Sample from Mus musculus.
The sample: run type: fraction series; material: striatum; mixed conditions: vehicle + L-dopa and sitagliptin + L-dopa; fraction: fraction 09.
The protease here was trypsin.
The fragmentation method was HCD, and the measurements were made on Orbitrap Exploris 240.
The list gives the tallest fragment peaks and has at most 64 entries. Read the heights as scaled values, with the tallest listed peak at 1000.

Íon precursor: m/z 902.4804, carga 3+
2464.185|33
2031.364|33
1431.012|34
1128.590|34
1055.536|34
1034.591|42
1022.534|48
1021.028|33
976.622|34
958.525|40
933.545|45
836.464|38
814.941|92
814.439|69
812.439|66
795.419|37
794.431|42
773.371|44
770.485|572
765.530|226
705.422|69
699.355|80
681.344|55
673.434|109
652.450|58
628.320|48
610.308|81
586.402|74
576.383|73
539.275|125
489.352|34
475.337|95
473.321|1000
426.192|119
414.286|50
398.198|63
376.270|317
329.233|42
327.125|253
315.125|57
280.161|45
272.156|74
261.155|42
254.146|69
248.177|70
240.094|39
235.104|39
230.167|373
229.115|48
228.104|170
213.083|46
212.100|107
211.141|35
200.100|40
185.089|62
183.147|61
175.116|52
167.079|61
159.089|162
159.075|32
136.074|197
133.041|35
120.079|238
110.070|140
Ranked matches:
- ASLLDQALPNDVLFSSTYPSLPK[TMT6plex] [99%]
Mods: a TMT 6/10/11-plex tag on K23; Theoretical neutral mass: 2704.4526 Da; Precursor error: -12.3 ppm; Matched intensity: 69%; Backbone bonds with an ion: 12 of 22; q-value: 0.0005; Protein: Signal-induced proliferation-associated 1-like protein 1 (Sipa1l1, Q8C0T5); Location: 1581-1603; Precursor neutral mass: 2704.419 Da
Labelled peaks:
* 473.321 = y2
* 770.485 = y5
* 230.167 = intact tag
* 376.270 = y1
* 327.125 = PND internal
* 120.079 = imm F
* 136.074 = imm Y
* 539.275 = PNDVL internal
* 426.192 = PNDV internal
* 673.434 = y4
* 212.100 = PN internal
* 610.308 = b6-H2O
* 699.355 = b7
* 586.402 = y3
* 272.156 = b3
* 254.146 = b3-H2O
* 812.439 = b8
* 185.089 = PS internal
* 167.079 = PS-H2O internal
* 183.147 = LP-CO internal
* 315.125 = DQA internal
* 681.344 = b7-H2O
* 229.115 = LD internal
* 628.320 = b6
* 933.545 = y6
* 794.431 = b8-H2O
* 261.155 = LF internal
* 1034.591 = y7
* 200.100 = QA internal
* 235.104 = FS internal
* 795.419 = b8-NH3
* 211.141 = LP internal
* 159.075 = b2